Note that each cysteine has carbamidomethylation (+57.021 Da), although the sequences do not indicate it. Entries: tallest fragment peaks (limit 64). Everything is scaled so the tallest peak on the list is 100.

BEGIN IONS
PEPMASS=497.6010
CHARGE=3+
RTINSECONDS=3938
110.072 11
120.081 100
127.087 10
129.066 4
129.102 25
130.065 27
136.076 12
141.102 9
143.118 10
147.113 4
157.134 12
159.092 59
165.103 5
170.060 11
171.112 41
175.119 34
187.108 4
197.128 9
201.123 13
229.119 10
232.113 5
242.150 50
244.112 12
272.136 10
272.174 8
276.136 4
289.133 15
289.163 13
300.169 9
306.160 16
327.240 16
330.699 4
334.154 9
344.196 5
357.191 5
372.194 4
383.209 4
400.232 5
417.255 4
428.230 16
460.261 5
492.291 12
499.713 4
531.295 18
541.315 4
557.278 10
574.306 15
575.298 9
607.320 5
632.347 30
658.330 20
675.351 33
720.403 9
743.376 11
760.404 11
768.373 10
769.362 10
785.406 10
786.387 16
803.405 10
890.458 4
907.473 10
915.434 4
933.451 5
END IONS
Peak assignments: immonium F (120.081); int. GA (129.066); a2 (143.118); immonium W (159.092); b2 (171.112); y1 (175.119); b3 (242.150); y2-NH3 (272.136); int. IW-CO (272.174); int. FQ (276.136); y2 (289.163); int. IW (300.169); int. WF-CO (306.160); int. WF (334.154); int. GAIW (428.230); y3 (460.261); b5 (541.315); y4-NH3 (557.278); y4 (574.306); int. IWFQ (575.298); y5-NH3 (658.330); y5 (675.351); y6-H2O (785.406); y6-NH3 (786.387); y6 (803.405); y7-NH3 (933.451)
Sequence: LGAIWFQTNK[+43.0058]NR
Assignment confidence: 0.90
Mods: carbamylation on K10
Theoretical neutral mass: 1489.7790 Da
Explained intensity: 58%
Measured neutral mass: 1489.781 Da

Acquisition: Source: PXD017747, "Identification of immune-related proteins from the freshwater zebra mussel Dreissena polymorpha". The biological material was derived from Dreissena polymorpha. The proteins had been digested by trypsin. For these measurements the instrument was Q Exactive HF.